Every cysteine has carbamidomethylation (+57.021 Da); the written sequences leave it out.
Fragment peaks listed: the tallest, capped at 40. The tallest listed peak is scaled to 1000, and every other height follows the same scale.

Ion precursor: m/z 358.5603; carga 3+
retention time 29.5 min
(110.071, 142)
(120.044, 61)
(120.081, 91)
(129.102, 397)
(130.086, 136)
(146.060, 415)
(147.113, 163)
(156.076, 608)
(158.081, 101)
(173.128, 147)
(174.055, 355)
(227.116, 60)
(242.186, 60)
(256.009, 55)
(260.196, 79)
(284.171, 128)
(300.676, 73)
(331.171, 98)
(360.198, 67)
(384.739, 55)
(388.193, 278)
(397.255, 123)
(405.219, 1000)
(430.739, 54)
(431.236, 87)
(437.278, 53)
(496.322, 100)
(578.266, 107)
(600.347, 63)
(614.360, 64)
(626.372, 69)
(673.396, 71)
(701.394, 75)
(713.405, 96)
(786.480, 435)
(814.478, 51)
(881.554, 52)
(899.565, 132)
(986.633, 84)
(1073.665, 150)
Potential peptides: {"SLRKDTLLK": 0.90}
Molecular formula: C47H88N14O14
Intensity explained: 32%
From protein: Inositol polyphosphate-4-phosphatase type I A (INPP4A, Q96PE3)
Species: Homo sapiens
Precursor neutral mass: 1072.659 Da
What each peak is:
129.102	y1-H2O
130.086	y1-NH3
147.113	y1
173.128	a2
242.186	y2-H2O
260.196	y2
300.676	b5²⁺
437.278	y7²⁺
600.347	b5
673.396	a6
701.394	b6
786.480	a7
814.478	b7
986.633	y8
1073.665	p

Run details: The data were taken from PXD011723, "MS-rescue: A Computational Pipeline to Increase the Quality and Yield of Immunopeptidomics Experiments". The sample comes from Homo sapiens. Immunopeptidomics of the Jurkat T-cell leukemia line, in which HLA class I peptides were isolated after cell lysis with different detergents at concentrations above or below their critical micelle concentration. The data serve to test a computational pipeline that refines peptide-spectrum assignment using the HLA allele binding specificities of the cell line. The spectra come from peptides that were not subjected to protease digestion. Source instrument: Orbitrap Fusion Lumos.